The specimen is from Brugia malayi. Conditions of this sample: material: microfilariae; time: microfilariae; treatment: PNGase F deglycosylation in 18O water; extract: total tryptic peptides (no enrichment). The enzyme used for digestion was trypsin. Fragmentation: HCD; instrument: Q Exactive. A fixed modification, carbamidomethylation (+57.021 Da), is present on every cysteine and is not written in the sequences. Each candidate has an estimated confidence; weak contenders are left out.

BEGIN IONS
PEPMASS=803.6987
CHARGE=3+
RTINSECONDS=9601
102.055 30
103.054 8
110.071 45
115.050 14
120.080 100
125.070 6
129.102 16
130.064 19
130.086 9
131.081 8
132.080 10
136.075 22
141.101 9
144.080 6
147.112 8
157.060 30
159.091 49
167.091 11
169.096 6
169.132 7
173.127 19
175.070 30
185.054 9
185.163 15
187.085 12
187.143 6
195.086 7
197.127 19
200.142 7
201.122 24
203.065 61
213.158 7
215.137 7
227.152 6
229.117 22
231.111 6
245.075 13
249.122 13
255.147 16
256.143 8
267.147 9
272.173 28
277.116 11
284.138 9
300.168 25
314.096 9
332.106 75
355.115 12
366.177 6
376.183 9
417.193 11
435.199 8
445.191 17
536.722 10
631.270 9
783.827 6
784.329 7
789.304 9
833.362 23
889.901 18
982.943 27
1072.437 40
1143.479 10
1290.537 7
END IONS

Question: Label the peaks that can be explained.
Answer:
- 147.112: y1
- 435.199: y3
- 789.304: y6
- 1072.437: y8
- 536.722: y8²⁺
- 1143.479: y9
- 1290.537: y10
- 783.827: y12²⁺
- 833.362: y13²⁺
- 889.901: y14²⁺
- 982.943: y15²⁺
- 203.065: b2
- 332.106: b3
- 445.191: b4
- 631.270: b5
- 129.102: y1-H2O
- 130.086: y1-NH3
- 185.054: b2-H2O
- 314.096: b3-H2O
- 175.070: a2
- 417.193: a4
- 141.101: internal-AP-CO
- 167.091: internal-GH-CO
- 169.096: internal-AP
- 185.163: internal-IV-CO
- 195.086: internal-GH
- 201.122: internal-VE-CO
- 213.158: internal-IV
- 229.117: internal-VE
- 245.075: internal-DE
- 249.122: internal-EF-CO
- 256.143: internal-PW-CO
- 272.173: internal-IW-CO
- 277.116: internal-EF
- 284.138: internal-PW
- 300.168: internal-IW
- 355.115: internal-CGH
- 366.177: internal-FFA
- 376.183: internal-VEF
- 102.055: E immonium
- 110.071: H immonium
- 120.080: F immonium
- 159.091: W immonium
- 784.329: y12²⁺+i

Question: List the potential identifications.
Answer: SDEIWIVEFFAPWCGHCQK
Chance of being right: 99%